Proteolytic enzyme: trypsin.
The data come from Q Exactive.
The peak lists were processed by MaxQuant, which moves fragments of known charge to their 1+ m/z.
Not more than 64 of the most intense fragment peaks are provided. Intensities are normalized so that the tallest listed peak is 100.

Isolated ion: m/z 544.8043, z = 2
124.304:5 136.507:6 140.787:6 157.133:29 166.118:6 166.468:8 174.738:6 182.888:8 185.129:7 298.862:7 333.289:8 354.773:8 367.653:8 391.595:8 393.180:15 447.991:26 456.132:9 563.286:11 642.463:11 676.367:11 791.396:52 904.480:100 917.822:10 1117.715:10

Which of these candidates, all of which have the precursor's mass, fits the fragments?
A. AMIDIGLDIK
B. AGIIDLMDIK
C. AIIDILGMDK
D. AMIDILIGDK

Best fit: C
Matched fragment ions of the b and y series: 0 for A, 0 for B, 6 for C and 0 for D.

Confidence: firm
Annotated peaks: y8 at 904.480; y7 at 791.396; a2 at 157.133; y3 at 393.180; y6 at 676.367; y5 at 563.286; b2 at 185.129